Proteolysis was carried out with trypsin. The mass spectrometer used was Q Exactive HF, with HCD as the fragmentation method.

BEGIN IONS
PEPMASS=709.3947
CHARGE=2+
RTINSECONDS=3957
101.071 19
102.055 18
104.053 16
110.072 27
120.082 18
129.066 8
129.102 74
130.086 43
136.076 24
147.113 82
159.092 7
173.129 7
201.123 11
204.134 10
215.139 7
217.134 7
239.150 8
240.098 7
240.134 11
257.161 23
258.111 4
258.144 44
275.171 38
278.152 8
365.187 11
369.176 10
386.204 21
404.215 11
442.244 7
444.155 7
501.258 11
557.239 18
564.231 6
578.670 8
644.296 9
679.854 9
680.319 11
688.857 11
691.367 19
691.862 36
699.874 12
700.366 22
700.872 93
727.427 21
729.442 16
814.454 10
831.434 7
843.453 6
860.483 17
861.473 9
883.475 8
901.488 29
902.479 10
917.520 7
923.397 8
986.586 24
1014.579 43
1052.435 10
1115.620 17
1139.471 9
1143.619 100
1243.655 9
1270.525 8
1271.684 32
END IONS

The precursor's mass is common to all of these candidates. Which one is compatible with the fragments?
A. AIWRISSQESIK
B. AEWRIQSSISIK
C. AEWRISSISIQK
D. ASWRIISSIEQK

D; ASWRIISSIEQK. How many b and y ions does each candidate match? 5 for A, 2 for B, 4 for C and 12 for D.

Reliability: very strong, 99%
Assigned peaks: {"147.11": "y1", "275.17": "y2", "404.22": "y3", "691.37": "y6", "917.52": "y8", "501.26": "b4", "727.43": "b6", "814.45": "b7", "901.49": "b8", "1014.58": "b9", "1143.62": "b10", "1271.68": "b11", "129.10": "y1-H2O", "130.09": "y1-NH3", "257.16": "y2-H2O", "258.14": "y2-NH3", "386.20": "y3-H2O", "883.48": "b8-H2O", "442.24": "b8-H2O++", "986.59": "a9", "1115.62": "a10", "700.87": "p-NH3++", "173.13": "internal IS-CO", "201.12": "internal IS", "240.10": "internal EQ-H2O", "258.11": "internal EQ", "101.07": "immonium Q", "102.06": "immonium E", "159.09": "immonium W"}